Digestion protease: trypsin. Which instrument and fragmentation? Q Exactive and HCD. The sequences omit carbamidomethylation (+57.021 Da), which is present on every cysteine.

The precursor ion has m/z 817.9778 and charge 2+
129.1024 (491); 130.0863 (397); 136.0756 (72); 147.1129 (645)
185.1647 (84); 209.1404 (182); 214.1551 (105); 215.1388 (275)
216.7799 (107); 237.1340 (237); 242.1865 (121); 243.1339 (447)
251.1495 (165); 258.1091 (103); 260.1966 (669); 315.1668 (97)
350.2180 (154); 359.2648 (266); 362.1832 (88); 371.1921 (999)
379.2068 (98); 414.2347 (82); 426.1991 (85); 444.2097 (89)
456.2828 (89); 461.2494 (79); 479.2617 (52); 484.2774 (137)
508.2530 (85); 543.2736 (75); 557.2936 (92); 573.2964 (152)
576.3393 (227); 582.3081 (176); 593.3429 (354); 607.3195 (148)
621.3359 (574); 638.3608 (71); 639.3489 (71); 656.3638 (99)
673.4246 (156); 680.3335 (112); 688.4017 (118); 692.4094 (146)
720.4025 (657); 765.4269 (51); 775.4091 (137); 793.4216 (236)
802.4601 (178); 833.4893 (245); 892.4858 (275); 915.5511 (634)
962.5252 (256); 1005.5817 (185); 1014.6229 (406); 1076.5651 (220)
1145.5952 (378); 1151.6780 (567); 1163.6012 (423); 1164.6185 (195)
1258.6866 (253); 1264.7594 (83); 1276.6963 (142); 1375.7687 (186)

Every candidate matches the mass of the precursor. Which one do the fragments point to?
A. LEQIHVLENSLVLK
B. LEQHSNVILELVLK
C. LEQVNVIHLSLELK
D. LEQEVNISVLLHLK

LEQIHVLENSLVLK, option A. The matched b and y ions number 22 for A, 12 for B, 6 for C and 6 for D.

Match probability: 99%
Peaks accounted for:
147.1129 y1+ +K
260.1966 y2+ +L
359.2648 y3+ +V
673.4246 y6+ +NSL
802.4601 y7+ +E
915.5511 y8+ +L
1014.6229 y9+ +V
1151.6780 y10+ +H
576.3393 y10++
1264.7594 y11+ +I
243.1339 b2+ +LE
371.1921 b3+ +Q
484.2774 b4+ +I
621.3359 b5+ +H
720.4025 b6+ +V
833.4893 b7+ +L
962.5252 b8+ +E
1076.5651 b9+ +N
1163.6012 b10+ +S
582.3081 b10++
1276.6963 b11+ +L
1375.7687 b12+ +V
129.1024 y1-H2O+
130.0863 y1-NH3+
242.1865 y2-H2O+
688.4017 y12-NH3++
1145.5952 b10-H2O+
573.2964 b10-H2O++
1258.6866 b11-H2O+
215.1388 a2+
456.2828 a4+
593.3429 a5+
692.4094 a6+
209.1404 internal HV-CO
237.1340 internal HV
251.1495 internal IH
258.1091 internal EQ
315.1668 internal NSL
350.2180 internal IHV
379.2068 internal QIH
414.2347 internal NSLV
444.2097 internal LENS
479.2617 internal HVLE
508.2530 internal EQIH